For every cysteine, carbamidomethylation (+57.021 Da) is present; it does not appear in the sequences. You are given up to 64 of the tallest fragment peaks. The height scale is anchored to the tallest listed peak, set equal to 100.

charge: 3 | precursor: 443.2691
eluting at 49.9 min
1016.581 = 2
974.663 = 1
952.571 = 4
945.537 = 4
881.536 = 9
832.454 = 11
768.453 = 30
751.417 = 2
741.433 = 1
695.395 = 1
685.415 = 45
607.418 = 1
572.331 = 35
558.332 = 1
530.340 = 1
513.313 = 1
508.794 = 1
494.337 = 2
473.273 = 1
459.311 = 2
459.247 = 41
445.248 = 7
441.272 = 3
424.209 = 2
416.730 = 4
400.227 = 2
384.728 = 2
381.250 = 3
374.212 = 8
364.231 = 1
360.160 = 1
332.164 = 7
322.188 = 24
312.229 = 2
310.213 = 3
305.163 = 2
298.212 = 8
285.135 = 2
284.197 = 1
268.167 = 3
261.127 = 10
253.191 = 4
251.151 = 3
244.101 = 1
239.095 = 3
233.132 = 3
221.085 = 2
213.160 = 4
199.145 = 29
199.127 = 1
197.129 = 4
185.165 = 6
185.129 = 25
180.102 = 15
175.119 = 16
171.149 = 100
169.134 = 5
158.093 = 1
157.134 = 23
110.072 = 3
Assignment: VVLALM(+15.99)LLHFR
Posterior probability: 99%
Other contenders: none
Modified residues: oxidation on M6; Monoisotopic mass: 1326.7846 Da; Precursor error: +0.7 ppm; Matched intensity: 88%; Bond coverage: 9 of 10; Taxon: Homo sapiens; Order not shown by the fragments: none
Fragment assignments:
y1 +R: 175.119
y2 +F: 322.188
y3 +H: 459.247
y4 +L: 572.331
y5 +L: 685.415
y6 +M(+15.99): 832.454
y6^2: 416.730
y7 +L: 945.537
y7^2: 473.273
y8 +A: 1016.581
y8^2: 508.794
b2 +VV: 199.145
b3 +L: 312.229
y1-NH3: 158.093
y2-NH3: 305.163
y6-CH4SO: 768.453
y6-CH4SO^2: 384.728
y7-CH4SO: 881.536
y7-CH4SO^2: 441.272
y8-CH4SO: 952.571
a2: 171.149
int LA-CO: 157.134
int LA: 185.129
int VL-CO: 185.165
int VL: 213.160
int LM(+15.99)-CO: 233.132
int LH: 251.151
int LM(+15.99): 261.127
int VLA: 284.197
int HF: 285.135
int LAL: 298.212
int ALM(+15.99): 332.164
int LM(+15.99)L: 374.212
int LALM(+15.99): 445.248
Imm-H: 110.072

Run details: The sample was obtained from Homo sapiens. For digestion, trypsin was used. Note that fragmentation was by HCD.